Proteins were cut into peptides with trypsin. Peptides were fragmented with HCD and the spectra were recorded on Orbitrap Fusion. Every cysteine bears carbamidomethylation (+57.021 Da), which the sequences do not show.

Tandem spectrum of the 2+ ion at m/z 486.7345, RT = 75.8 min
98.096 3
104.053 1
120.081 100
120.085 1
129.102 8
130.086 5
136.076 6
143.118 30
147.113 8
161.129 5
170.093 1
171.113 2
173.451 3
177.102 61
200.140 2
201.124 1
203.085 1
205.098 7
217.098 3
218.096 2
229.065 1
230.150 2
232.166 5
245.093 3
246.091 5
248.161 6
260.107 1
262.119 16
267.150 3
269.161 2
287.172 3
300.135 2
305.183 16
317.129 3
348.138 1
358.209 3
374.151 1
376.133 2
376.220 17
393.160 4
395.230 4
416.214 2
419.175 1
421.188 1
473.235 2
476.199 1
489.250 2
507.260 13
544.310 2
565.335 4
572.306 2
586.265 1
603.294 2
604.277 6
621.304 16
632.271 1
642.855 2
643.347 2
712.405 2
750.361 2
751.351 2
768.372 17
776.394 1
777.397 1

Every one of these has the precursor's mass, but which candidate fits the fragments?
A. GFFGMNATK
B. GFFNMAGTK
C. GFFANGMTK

B
Per candidate, the matched b and y ions number 5 for A, 8 for B and 5 for C.

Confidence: 99%
Assigned peaks: y1 at 147.11, y2 at 248.16, y3 at 305.18, y4 at 376.22, y5 at 507.26, y6 at 621.30, y7 at 768.37, b2 at 205.10, y1-H2O at 129.10, y1-NH3 at 130.09, y2-H2O at 230.15, y3-H2O at 287.17, y4-H2O at 358.21, y5-H2O at 489.25, y6-H2O at 603.29, y6-NH3 at 604.28, y7-H2O at 750.36, y7-NH3 at 751.35, a2 at 177.10, int(MA) at 203.09, int(NM-CO) at 218.10, int(NM) at 246.09, int(MAG) at 260.11, int(FN) at 262.12, int(NMA) at 317.13, int(NMAG) at 374.15, int(FNM) at 393.16, immonium M at 104.05, immonium F at 120.08